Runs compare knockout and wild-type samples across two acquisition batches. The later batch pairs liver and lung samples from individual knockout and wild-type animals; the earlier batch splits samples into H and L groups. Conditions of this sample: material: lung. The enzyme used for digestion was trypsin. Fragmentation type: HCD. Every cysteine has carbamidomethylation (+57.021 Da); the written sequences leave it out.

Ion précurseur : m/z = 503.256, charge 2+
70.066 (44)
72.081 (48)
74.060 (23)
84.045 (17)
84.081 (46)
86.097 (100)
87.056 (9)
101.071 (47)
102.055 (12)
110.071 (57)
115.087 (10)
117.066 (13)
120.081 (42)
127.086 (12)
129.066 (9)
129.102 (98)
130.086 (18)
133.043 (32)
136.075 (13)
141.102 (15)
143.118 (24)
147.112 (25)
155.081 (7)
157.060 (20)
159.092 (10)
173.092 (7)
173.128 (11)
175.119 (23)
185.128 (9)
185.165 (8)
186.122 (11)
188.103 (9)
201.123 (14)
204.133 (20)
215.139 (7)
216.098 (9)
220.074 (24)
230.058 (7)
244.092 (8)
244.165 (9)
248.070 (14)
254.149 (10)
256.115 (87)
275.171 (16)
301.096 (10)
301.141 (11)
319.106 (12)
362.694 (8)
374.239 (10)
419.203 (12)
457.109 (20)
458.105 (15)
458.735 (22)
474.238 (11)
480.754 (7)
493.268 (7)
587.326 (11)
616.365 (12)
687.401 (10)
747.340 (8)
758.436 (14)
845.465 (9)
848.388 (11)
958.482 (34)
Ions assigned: 147.112 y1 | 204.133 y2 | 275.171 y3 | 374.239 y4 | 616.365 y6 | 687.401 y7 | 758.436 y8 | 845.465 y9 | 248.070 b2 | 319.106 b3 | 129.102 y1-H2O | 130.086 y1-NH3 | 186.122 y2-H2O | 230.058 b2-H2O | 301.096 b3-H2O | 133.043 a1 | 220.074 a2 | 72.081 immonium V | 84.045 immonium E-H2O | 84.081 immonium K-NH3 | 86.097 immonium L/I | 102.055 immonium E
Top candidate: CSAALEVAGK, 0.99
Chemical formula: C41H72N12O15S
Share of listed intensity explained: 43%
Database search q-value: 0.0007
Order not shown by the fragments: L5-E6